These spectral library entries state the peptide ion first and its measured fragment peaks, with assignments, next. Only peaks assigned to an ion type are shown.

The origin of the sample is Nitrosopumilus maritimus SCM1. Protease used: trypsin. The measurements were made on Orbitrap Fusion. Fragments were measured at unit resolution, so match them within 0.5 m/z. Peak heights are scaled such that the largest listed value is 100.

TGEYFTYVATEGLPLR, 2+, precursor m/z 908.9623
> 136.2 4 Y immonium
> 159.0 13 b2
> 175.1 8 y1
> 288.2 41 b3 or y2
> 368.2 7 y3-NH3
> 385.3 36 y3
> 386.3 4 y3 13C
> 423.2 8 a4
> 433.2 8 b4-H2O
> 451.3 26 b4
> 452.2 5 b4 13C
> 498.4 5 y4
> 555.4 29 y5
> 556.3 7 y5 13C
> 570.2 5 a5
> 580.3 10 b5-H2O
> 581.2 4 b5-H2O 13C
> 598.3 6 b5
> 666.4 4 y6-H2O
> 671.4 4 a6
> 681.4 10 b6-H2O
> 684.4 10 y6
> 685.5 3 y6 13C
> 699.4 8 b6
> 785.6 37 y7
> 786.5 5 y7 13C
> 838.6 5 y8-H2O
> 844.4 12 b7-H2O
> 856.5 79 y8
> 862.4 4 b7
> 943.5 6 b8-H2O
> 944.5 4 b8-H2O 13C
> 955.6 62 y9
> 956.6 20 y9 13C
> 961.5 5 b8
> 1032.5 5 b9
> 1118.7 76 y10
> 1201.7 4 y11-H2O
> 1219.7 100 y11
> 1220.7 41 y11 13C
> 1366.8 50 y12
> 1367.8 26 y12 13C
> 1529.8 11 y13
> 1530.9 7 y13 13C
Conf.: very strong, 99%

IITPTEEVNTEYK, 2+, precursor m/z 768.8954
> 129.1 5 y1-H2O
> 136.1 3 Y immonium
> 147.1 10 y1
> 199.2 79 a2
> 227.2 63 b2
> 310.2 21 y2
> 328.3 28 b3
> 439.3 4 y3
> 540.3 7 y4
> 556.8 3 y9++
> 605.4 64 y10++
> 646.9 16 y11-H2O++
> 654.4 21 y5
> 655.4 4 b6
> 655.9 52 y11++
> 753.5 14 y6
> 754.5 3 y6 13C
> 760.0 11 precursor-H2O++
> 864.4 3 y7-H2O
> 882.5 22 y7
> 993.5 3 y8-H2O
> 1011.5 23 y8
> 1012.6 7 y8 13C
> 1094.6 3 y9-H2O
> 1112.5 30 y9
> 1113.5 16 y9 13C
> 1191.6 4 y10-H2O
> 1209.6 100 y10
> 1292.7 3 y11-H2O
> 1310.7 42 y11
> 1311.7 28 y11 13C
Conf.: very strong, 99%

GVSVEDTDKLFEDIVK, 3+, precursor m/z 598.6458
> 147.1 55 y1
> 157.1 44 b2
> 229.2 18 y2-NH3
> 244.1 20 b3
> 246.2 39 y2
> 474.3 24 y4
> 603.4 25 y5
> 660.8 14 b12++
> 661.9 21 y11++
> 709.4 15 b13-H2O++
> 726.4 64 y12++
> 750.5 29 y6
> 775.9 24 y13++
> 819.5 100 y14++
> 824.5 20 b15++
> 863.5 25 y7
> 864.5 17 y7 13C
> 991.6 15 y8
Conf.: very strong, 99%

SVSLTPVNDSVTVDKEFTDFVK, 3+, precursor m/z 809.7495
> 147.1 9 y1
> 159.1 83 a2
> 169.2 9 b2-H2O
> 187.1 37 b2
> 229.1 19 y2-NH3
> 256.2 32 b3-H2O
> 274.1 28 b3
> 369.2 14 b4-H2O
> 387.3 10 b4
> 393.3 10 y3
> 470.4 17 b5-H2O
> 488.3 11 b5
> 508.4 7 y4
> 609.3 6 y5
> 647.4 17 y17+++
> 756.4 7 y6
> 872.4 21 y15++
> 885.4 9 y7
> 970.5 100 y17++
> 1021.0 30 y18++
> 1121.1 21 y20++
> 1128.6 8 y9
> 1129.6 7 y9 13C
> 1227.6 10 y10
> 1328.7 19 y11
> 1329.7 17 y11 13C
> 1514.8 9 y13
> 1515.8 6 y13 13C
Conf.: very strong, 99%